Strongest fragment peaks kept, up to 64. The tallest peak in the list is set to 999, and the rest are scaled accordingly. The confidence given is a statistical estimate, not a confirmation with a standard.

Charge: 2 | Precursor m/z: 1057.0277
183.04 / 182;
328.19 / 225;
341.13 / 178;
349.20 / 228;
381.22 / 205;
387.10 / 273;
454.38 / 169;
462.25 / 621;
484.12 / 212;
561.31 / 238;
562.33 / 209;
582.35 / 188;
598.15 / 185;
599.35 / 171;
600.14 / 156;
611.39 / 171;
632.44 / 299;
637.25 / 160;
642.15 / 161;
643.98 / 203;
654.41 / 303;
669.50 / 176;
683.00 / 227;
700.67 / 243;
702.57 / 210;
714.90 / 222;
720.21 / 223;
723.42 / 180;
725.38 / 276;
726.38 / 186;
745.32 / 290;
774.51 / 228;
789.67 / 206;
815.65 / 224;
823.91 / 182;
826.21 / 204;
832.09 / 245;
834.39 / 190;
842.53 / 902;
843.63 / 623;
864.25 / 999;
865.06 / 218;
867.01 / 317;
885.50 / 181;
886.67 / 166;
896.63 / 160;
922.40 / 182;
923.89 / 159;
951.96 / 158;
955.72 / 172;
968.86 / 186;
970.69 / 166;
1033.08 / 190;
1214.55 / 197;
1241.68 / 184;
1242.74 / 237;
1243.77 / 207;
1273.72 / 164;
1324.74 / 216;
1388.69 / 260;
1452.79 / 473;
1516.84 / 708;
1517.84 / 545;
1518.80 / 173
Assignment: DGVDPIGAM(ox)GNDIPLAVLSDK (0.99)
Mods: oxidation on M9 | Monoisotopic mass: 2112.0409 Da | Precursor error: -0.0 ppm | Cleavages seen: 12 of 20 | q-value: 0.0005 | Observed mass: 2112.041 Da | Order not fixed by the main ion series: D1-D4, G10-D12, P14-L15, S19-K21
Labelled peaks: 349.20 y3 | 387.10 b4 | 462.25 y4 | 484.12 b5 | 561.31 y5 | 632.44 y6 | 654.41 b7 | 725.38 b8 | 815.65 y16^2 | 842.53 y8 | 843.63 y8+i | 864.25 y17^2 | 955.72 y9 | 1241.68 y12 | 1388.69 y13 | 1516.84 y15 | 1517.84 y15+i

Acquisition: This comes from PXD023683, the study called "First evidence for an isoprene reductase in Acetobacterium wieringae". Sample conditions: organism: enrichment culture (Acetobacterium wieringae and Comamonas sp.); material: cells; medium: H2/bicarbonate minimal medium; treatment: isoprene; time: 10 days. Digestion enzyme: trypsin. MS instrument: Orbitrap Fusion Lumos | fragmentation: HCD. Expect fragment mass errors of up to 0.5 m/z.